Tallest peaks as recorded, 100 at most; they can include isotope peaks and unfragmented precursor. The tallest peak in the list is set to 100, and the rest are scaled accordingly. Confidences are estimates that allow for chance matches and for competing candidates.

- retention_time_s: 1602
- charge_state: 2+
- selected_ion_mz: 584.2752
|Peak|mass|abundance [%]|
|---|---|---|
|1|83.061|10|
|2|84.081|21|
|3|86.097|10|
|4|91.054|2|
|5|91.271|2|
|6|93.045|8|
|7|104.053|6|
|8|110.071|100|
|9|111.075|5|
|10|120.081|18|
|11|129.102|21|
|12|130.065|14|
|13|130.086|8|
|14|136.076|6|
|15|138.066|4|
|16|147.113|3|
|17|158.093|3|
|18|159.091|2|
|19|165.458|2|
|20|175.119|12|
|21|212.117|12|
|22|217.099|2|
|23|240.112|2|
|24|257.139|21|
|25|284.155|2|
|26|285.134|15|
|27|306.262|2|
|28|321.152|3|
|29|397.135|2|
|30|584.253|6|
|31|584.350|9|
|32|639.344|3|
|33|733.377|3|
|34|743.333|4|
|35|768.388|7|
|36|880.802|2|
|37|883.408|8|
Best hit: HFDESTIYR
Confidence: 99%
Modifications: none
Formula: C52H74N14O17
Bond coverage: 4 of 8
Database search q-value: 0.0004
Precursor neutral mass: 1166.536 Da
Annotated peaks: 86.097 [immonium L/I] | 110.071 [immonium H] | 111.075 [immonium H isotope] | 120.081 [immonium F] | 136.076 [immonium Y] | 158.093 [y1-NH3+] | 175.119 [y1+] | 257.139 [a2+] | 285.134 [b2+] | 321.152 [y2-NH3+] | 639.344 [y5+] | 768.388 [y6+] | 883.408 [y7+]

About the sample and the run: Taxon: Priestia megaterium NBRC 15308 = ATCC 14581. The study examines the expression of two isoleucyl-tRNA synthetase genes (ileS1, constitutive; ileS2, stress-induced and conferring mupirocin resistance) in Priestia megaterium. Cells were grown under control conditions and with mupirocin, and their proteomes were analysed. Experimental condition: strain: NBRC 15308 (ATCC 14581). Digestion of the proteins employed trypsin. Spectra from Q Exactive.